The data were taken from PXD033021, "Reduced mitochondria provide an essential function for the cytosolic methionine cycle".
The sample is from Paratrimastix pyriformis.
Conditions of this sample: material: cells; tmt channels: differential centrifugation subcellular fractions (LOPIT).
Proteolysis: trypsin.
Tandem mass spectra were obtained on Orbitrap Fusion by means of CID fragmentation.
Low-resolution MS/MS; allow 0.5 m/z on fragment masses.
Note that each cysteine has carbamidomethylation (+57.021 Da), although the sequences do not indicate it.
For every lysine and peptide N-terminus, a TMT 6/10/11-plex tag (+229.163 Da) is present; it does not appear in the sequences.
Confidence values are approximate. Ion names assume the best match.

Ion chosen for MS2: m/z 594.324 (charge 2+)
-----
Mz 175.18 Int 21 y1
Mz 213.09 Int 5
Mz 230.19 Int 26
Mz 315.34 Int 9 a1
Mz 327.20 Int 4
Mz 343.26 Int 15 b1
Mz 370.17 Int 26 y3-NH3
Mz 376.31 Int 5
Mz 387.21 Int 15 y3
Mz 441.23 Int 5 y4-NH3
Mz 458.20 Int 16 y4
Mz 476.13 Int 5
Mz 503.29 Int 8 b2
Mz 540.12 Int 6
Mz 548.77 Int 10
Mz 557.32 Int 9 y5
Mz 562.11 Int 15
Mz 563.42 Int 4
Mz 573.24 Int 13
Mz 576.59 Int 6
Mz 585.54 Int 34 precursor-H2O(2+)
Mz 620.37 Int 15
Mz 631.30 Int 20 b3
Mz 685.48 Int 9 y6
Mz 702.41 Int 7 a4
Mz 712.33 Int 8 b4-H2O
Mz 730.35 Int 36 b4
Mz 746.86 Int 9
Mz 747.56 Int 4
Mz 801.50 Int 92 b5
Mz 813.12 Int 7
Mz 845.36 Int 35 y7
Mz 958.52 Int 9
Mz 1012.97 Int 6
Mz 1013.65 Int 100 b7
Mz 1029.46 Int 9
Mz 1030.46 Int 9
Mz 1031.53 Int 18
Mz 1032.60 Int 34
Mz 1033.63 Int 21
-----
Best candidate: LCQVAPDR
Est. probability: 99%
Modifications: only the fixed ones; Bonds covered: 6 of 7; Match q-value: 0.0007; Protein: WASH complex subunit 4 (PAPYR_618, A0ABQ8UUT7); Location: 342-349; Measured neutral mass: 1186.633 Da; Order not fixed by the main ion series: P6-D7